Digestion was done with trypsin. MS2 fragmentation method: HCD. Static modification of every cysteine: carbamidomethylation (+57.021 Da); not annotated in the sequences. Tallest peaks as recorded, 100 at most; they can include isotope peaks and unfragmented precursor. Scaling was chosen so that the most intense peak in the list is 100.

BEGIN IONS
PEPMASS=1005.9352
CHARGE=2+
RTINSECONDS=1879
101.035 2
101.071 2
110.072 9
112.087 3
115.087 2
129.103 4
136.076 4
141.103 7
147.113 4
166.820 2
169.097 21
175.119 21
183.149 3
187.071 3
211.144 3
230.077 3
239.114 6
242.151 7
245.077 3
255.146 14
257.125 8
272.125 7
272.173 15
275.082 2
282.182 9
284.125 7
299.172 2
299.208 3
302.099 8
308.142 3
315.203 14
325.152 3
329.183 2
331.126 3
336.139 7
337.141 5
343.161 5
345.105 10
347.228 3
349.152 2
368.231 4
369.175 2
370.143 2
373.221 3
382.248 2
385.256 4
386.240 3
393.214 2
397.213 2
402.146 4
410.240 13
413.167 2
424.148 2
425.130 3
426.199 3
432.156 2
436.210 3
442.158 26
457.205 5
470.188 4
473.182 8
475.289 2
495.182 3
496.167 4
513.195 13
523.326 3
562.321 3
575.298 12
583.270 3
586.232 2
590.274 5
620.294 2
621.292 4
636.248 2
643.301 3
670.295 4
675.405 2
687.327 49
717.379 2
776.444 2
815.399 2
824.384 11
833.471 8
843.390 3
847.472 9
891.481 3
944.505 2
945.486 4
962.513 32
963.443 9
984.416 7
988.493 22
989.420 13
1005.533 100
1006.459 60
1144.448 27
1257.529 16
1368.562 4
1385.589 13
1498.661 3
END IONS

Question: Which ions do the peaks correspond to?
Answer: 175.119 (y1 +R), 272.173 (y2 +P), 373.221 (y3 +T), 590.274 (y5 +GC), 687.327 (y6 +P), 824.384 (y7 +H), 984.416 (y8 +C), 1144.448 (y9 +C), 1257.529 (y10 +I), 1385.589 (y11 +Q), 101.035 (b1 +[Carbamyl]-G), 230.077 (b2 +E), 345.105 (b3 +D), 442.158 (b4 +P), 513.195 (b5 +A), 255.146 (y2-NH3), 670.295 (y6-NH3), 1368.562 (y11-NH3), 424.148 (b4-H2O), 495.182 (b5-H2O), 282.182 (int. PAL), 284.125 (int. DPA), 410.240 (int. PALQ), 413.167 (int. EDPA), 523.326 (int. PALQI), 101.071 (immonium Q), 110.072 (immonium H), 112.087 (immonium R-NH3)

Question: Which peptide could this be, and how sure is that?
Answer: [Carbamyl]-GEDPALQICCHPGCTPR (confidence 99%)

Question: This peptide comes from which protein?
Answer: Arylsulfatase A (ARSA, P15289), residues 480 to 496.

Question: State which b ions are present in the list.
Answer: b1, b2, b3, b4 and b5.